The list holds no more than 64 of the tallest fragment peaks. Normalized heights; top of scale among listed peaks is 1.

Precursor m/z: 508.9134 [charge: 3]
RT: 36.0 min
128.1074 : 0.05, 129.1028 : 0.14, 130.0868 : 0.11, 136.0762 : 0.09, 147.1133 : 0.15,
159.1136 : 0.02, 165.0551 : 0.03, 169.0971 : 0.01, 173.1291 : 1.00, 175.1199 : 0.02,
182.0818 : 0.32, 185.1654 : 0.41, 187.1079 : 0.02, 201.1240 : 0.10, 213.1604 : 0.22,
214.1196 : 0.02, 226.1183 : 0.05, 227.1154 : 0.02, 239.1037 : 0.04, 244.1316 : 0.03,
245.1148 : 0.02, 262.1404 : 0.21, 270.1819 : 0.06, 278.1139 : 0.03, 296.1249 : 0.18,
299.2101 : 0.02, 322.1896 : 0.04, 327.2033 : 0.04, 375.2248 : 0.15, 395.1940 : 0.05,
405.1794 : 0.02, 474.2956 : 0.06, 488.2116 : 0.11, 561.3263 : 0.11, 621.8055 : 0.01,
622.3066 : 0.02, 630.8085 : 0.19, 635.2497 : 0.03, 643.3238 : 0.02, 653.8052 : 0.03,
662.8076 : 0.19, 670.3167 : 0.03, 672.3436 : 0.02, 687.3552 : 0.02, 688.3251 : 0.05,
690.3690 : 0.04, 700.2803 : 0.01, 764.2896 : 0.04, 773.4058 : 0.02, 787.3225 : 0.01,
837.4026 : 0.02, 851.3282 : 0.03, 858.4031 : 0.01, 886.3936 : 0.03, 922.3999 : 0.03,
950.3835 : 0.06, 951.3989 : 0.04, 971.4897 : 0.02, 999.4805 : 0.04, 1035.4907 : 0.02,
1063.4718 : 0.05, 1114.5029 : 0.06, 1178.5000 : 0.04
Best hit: SLSREDM(+15.99)ESVLDK
Match confidence: 99%
Molecular formula: C61H105N17O26S | Mass error: +3.0 ppm | Matched intensity: 68% | Cleavages seen: 8 of 12 | From protein: Signal recognition particle receptor subunit alpha (SRPRA, P08240) | Organism: Homo sapiens | Observed mass: 1523.718 Da | Order taken from the database: S1-L2, S3-D6
Interpreted peaks: y1 147.1133, y2 262.1404, y3 375.2248, y4 474.2956, y5 561.3263, y6 690.3690, y7 837.4026, y11²⁺ 662.8076, b2 201.1240, b6 688.3251, y1-H2O 129.1028, y1-NH3 130.0868, y2-H2O 244.1316, y2-NH3 245.1148, y7-CH4SO 773.4058, y9-H2O 1063.4718, y11-CH4SO²⁺ 630.8085, y11-H2O²⁺ 653.8052, b4-NH3²⁺ 214.1196, b6-H2O 670.3167, a2 173.1291, internal-SV-CO 159.1136, internal-SV-H2O 169.0971, internal-VL-CO 185.1654, internal-SV 187.1079, internal-VL 213.1604, internal-SRED 488.2116

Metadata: The sample under study is from Homo sapiens. The sample was digested using trypsin. Fragmentation technique: HCD.